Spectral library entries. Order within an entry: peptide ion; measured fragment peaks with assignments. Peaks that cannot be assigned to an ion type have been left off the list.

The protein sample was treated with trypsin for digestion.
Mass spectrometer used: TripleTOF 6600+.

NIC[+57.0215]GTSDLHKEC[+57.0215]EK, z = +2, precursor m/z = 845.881
693.327 50 y5
830.376 25 y6
837.366 50 precursor-NH3²⁺
943.466 50 y7
1058.490 21 y8
1126.533 21 b10
1228.553 21 y10-H2O
1303.584 100 y11
1463.623 50 y12
Certainty: 99%

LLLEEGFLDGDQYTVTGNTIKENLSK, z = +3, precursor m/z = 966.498
199.181 82 a2
227.176 91 b2
234.141 9 y2
340.255 28 b3
356.221 18 internal LLE
461.272 15 y4
469.302 20 b4
643.349 9 y12-H2O²⁺
655.367 9 b6
702.880 9 y13²⁺
784.418 9 y14²⁺
802.435 21 b7
934.480 39 y17²⁺
1030.552 9 b9
1103.604 40 y10
1141.554 9 y21-H2O²⁺
1204.664 33 y11
1206.088 24 y22-H2O²⁺
1303.729 21 y12
1327.657 6 y24-NH3²⁺
1404.764 24 y13
1695.866 12 y15
1982.961 45 y18
2096.052 74 y19
2243.136 18 y20
2300.144 100 y21
2429.189 52 y22
2540.195 12 y23-H2O
2558.230 55 y23
2671.311 42 y24
Certainty: 99%

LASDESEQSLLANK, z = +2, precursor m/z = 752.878
185.129 50 b2
217.083 11 internal ES
227.175 11 internal LL
261.158 87 y2
387.181 25 b4
445.277 37 y4
696.329 37 y13²⁺
743.860 50 precursor-H2O²⁺
773.460 25 y7
902.488 25 y8
989.524 87 y9
1060.466 50 b10
1118.587 50 y10
1156.555 11 b11-NH3
1173.569 12 b11
1227.573 12 b12-NH3
1233.584 25 y11
1320.633 100 y12
1391.668 11 y13
1504.741 75 precursor
Certainty: 99%